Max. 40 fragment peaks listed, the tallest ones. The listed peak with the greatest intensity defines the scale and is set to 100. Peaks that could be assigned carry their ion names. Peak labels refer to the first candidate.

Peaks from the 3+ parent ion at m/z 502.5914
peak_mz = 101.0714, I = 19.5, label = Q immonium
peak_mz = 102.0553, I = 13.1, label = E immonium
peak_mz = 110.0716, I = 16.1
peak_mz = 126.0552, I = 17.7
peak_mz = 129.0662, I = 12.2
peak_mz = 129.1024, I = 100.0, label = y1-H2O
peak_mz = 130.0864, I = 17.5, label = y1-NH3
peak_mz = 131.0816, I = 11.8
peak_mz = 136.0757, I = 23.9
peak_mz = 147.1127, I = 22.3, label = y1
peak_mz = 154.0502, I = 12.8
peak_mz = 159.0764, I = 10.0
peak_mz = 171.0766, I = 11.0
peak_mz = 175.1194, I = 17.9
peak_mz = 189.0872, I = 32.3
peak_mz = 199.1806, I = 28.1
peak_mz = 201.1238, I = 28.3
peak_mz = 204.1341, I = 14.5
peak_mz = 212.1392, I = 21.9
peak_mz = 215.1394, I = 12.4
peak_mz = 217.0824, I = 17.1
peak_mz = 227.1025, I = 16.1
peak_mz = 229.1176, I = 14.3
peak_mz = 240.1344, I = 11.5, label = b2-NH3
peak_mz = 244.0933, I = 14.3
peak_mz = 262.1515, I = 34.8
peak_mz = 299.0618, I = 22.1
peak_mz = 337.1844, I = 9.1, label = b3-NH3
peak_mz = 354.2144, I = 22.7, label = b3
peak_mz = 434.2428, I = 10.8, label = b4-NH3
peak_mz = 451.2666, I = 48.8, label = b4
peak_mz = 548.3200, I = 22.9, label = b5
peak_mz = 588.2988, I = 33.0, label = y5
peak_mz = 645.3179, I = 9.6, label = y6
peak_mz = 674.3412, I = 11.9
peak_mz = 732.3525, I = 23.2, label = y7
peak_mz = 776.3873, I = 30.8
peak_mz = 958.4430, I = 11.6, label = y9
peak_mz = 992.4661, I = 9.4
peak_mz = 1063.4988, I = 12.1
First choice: KQPPPPESGPEQSK [99%]
PTMs: none; Calculated monoisotopic mass: 1504.7522 Da; Precursor mass error: +0.1 ppm; Cleavages seen: 7 of 13; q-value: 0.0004; Protein: Histone-lysine N-methyltransferase 2A (KMT2A, Q03164); Location: 1330-1343; Taxon: Homo sapiens; Residues whose order the peaks leave open: K1-P3, P6-E7, P10-S13

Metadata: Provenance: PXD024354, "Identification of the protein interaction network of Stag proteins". The sample material stems from Homo sapiens. Experimental condition: strain: HCT116 RAD21-mAID-mClover OsTIR1; material: chromatin-bound protein immunoprecipitate. The enzyme used for digestion was trypsin. Which instrument? Q Exactive. The peak lists were processed by MaxQuant, which moves fragments of known charge to their 1+ m/z.